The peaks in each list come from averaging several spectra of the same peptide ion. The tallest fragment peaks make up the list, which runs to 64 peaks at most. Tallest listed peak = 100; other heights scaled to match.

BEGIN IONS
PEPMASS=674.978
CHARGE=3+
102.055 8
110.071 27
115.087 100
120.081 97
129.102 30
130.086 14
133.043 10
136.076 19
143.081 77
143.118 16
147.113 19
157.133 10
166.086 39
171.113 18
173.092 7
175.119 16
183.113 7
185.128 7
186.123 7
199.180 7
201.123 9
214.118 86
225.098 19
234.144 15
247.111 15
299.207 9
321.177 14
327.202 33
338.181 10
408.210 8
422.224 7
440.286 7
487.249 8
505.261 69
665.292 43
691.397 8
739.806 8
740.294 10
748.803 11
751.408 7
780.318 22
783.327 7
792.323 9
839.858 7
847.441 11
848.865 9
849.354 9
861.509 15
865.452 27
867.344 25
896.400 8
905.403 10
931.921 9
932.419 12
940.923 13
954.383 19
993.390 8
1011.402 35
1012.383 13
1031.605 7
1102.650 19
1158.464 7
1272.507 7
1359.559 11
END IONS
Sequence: [+43.0058]-VALLSHSNFGSSDC[+57.0215]PSSSK
Confidence: 0.99
Modified residues: carbamylation on the N-terminus and carbamidomethylation on C14
Elemental formula: C83H131N25O32S
Matched intensity: 81%
Source protein: NADP-dependent malic enzyme (maeB, P76558)
Position in protein: 629-647
Fragment matches: 110.071 -> H immonium, 115.087 -> a1+, 120.081 -> F immonium, 129.102 -> y1-H2O+, 130.086 -> y1-NH3+, 133.043 -> C(cam) immonium, 143.081 -> b1+, 147.113 -> y1+, 157.133 -> internal-AL-CO, 183.113 -> internal-LS-H2O, 185.128 -> internal-AL, 186.123 -> a2+, 201.123 -> internal-LS, 214.118 -> b2+, 225.098 -> internal-SH, 234.144 -> y2+, 299.207 -> a3+, 321.177 -> y3+, 327.202 -> b3+, 338.181 -> internal-LSH, 408.210 -> y4+, 440.286 -> b4+, 487.249 -> y5-H2O+, 505.261 -> y5+, 665.292 -> y6+, 739.806 -> y14-H2O++, 740.294 -> y14-NH3++, 748.803 -> y14++, 751.408 -> b7+, 780.318 -> y7+, 792.323 -> y15++, 839.858 -> y16-H2O++, 847.441 -> b8-H2O+, 848.865 -> y16++, 849.354 -> y16++ 13C, 865.452 -> b8+, 867.344 -> y8+, 896.400 -> y17-H2O++, 905.403 -> y17++, 931.921 -> y18-H2O++, 932.419 -> y18-NH3++, 940.923 -> y18++, 954.383 -> y9+, 993.390 -> y10-H2O+, 1011.402 -> y10+, 1158.464 -> y11+, 1272.507 -> y12+

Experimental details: Sample: Escherichia coli. Fragmentation used: HCD.